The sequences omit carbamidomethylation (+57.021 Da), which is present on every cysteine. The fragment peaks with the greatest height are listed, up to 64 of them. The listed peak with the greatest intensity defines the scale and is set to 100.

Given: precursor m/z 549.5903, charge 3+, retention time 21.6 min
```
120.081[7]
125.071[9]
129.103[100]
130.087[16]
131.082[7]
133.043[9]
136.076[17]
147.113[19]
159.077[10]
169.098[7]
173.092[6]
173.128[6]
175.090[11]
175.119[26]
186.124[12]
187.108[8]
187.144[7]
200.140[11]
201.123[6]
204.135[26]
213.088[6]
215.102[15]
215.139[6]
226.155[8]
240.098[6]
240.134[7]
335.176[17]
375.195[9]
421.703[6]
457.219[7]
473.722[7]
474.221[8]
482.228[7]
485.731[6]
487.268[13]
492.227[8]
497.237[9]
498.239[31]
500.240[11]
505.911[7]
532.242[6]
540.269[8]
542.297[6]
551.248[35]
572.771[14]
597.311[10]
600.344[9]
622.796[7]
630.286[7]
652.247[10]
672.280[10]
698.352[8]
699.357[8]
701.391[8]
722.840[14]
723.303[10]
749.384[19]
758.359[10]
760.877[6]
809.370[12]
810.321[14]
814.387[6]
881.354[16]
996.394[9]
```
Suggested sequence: MAGKDPTHGCGNFVR
Match confidence: 0.90
Mods: only the fixed ones
Formula: C68H107N23O21S2
Monoisotopic mass: 1645.7453 Da
Error: +2.3 ppm
Intensity explained: 18%
Bonds covered: 7 of 14
Annotated peaks:
```
120.081[7] = immonium F
125.071[9] = ?
129.103[100] = ?
130.087[16] = ?
131.082[7] = ?
133.043[9] = immonium C(cam)
136.076[17] = ?
147.113[19] = ?
159.077[10] = ?
169.098[7] = ?
173.092[6] = ?
173.128[6] = ?
175.090[11] = a2
175.119[26] = y1
186.124[12] = ?
187.108[8] = ?
187.144[7] = ?
200.140[11] = ?
201.123[6] = ?
204.135[26] = ?
213.088[6] = ?
215.102[15] = ?
215.139[6] = ?
226.155[8] = ?
240.098[6] = ?
240.134[7] = ?
335.176[17] = ?
375.195[9] = ?
421.703[6] = ?
457.219[7] = ?
473.722[7] = y8(2+)
474.221[8] = y8(2+) M+1
482.228[7] = y13(3+)
485.731[6] = ?
487.268[13] = ?
492.227[8] = ?
497.237[9] = ?
498.239[31] = ?
500.240[11] = ?
505.911[7] = y14(3+)
532.242[6] = ?
540.269[8] = ?
542.297[6] = ?
551.248[35] = ?
572.771[14] = y10(2+)
597.311[10] = ?
600.344[9] = ?
622.796[7] = ?
630.286[7] = y11(2+)
652.247[10] = ?
672.280[10] = ?
698.352[8] = ?
699.357[8] = ?
701.391[8] = ?
722.840[14] = y13(2+)
723.303[10] = ?
749.384[19] = ?
758.359[10] = y14(2+)
760.877[6] = ?
809.370[12] = y7
810.321[14] = ?
814.387[6] = ?
881.354[16] = ?
996.394[9] = ?
```

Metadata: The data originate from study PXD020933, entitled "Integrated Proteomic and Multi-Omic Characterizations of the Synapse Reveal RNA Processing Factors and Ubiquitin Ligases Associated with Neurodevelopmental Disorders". The study's record names Homo sapiens and Mus musculus. Sample details: strain: hiPSC-derived induced neurons; material: induced neurons; time: 3 weeks; extract: postsynaptic density fraction. Proteins were subjected to digestion with trypsin. Instrument = Q Exactive; fragmentation = HCD.